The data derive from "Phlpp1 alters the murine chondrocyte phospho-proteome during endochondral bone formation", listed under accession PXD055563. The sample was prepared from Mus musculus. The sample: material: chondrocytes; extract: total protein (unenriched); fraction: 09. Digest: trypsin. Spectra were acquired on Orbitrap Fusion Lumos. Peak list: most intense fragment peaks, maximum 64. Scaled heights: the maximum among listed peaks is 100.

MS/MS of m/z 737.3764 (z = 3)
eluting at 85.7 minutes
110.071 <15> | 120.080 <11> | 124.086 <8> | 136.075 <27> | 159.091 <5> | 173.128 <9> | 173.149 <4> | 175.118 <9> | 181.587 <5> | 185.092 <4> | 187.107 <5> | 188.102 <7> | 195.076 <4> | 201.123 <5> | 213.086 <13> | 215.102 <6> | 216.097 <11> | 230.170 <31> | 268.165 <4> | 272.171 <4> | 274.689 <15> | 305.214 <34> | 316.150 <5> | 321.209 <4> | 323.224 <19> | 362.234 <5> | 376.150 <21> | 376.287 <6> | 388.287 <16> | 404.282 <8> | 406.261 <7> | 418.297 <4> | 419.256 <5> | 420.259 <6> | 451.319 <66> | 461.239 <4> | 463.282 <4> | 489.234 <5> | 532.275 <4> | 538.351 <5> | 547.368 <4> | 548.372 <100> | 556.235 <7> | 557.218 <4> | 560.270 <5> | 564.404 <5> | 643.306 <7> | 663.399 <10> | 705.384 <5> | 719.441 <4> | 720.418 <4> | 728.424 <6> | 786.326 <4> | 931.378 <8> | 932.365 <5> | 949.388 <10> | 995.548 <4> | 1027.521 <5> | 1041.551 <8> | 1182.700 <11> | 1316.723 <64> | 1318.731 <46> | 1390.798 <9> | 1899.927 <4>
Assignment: NTGTEAPDYLATVDVDPK[+304.2071]
Probability correct: 90%
Not ruled out: none
PTMs: a TMTpro tag on K18
Error: -0.1 ppm
Matched intensity: 45%
Bond coverage: 6 of 17
Measured neutral mass: 2209.107 Da
Order not fixed by the main ion series: N1-T2, G3-D8, L10-V15
Annotated peaks: {"451.319": "y1", "548.372": "y2", "274.689": "y2++", "663.399": "y3", "216.097": "b2", "786.326": "b8", "949.388": "b9", "556.235": "b6-H2O", "557.218": "b6-NH3", "931.378": "b9-H2O", "932.365": "b9-NH3", "188.102": "a2", "316.150": "int. TVD", "376.150": "int. PDY", "489.234": "int. PDYL", "560.270": "int. PDYLA", "136.075": "Y immonium", "305.214": "intact tag"}